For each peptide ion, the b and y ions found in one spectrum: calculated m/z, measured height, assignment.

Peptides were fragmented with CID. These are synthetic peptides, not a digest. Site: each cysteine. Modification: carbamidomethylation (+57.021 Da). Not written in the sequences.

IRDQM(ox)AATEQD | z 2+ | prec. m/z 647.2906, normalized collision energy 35
BEGIN PEAKS
262.103=36 = y2
270.192=5 = b2
385.219=2 = b3
391.146=12 = y3
452.221=5 = b8^2
492.194=46 = y4
513.278=6 = b4
516.743=25 = b9^2
563.231=31 = y5
580.772=91 = b10^2
590.749=2 = y10^2
634.268=14 = y6
660.313=24 = b5
731.350=31 = b6
781.303=5 = y7
802.388=100 = b7
903.435=58 = b8
909.362=1 = y8
1024.389=8 = y9
1032.478=63 = b9
END PEAKS

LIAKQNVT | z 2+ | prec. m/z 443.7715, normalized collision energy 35
BEGIN PEAKS
219.134=2 = y2
227.175=29 = b2
298.213=5 = b3
334.708=3 = b6^2
384.242=100 = b7^2
387.229=3 = y7^2
426.307=12 = b4
554.366=1 = b5
589.330=5 = y5
660.367=74 = y6
668.409=11 = b6
767.477=35 = b7
773.452=1 = y7
END PEAKS

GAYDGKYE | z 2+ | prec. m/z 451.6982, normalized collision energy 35
BEGIN PEAKS
129.066=1 = b2
148.060=2 = y1
292.129=9 = b3
311.124=3 = y2
378.172=3 = b7^2
387.669=100 = y6^2
407.156=14 = b4
423.187=11 = y7^2
439.219=3 = y3
496.240=24 = y4
592.273=2 = b6
611.267=36 = y5
755.336=7 = b7
774.330=24 = y6
END PEAKS

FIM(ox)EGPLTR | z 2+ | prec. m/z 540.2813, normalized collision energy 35
BEGIN PEAKS
175.119=4 = y1
261.160=21 = b2
276.167=11 = y2
389.251=1 = y3
408.195=31 = b3
410.205=84 = y7^2
466.747=20 = y8^2
486.303=32 = y4
543.325=4 = y5
594.259=10 = b5
672.367=57 = y6
804.396=5 = b7
819.403=100 = y7
905.444=3 = b8
END PEAKS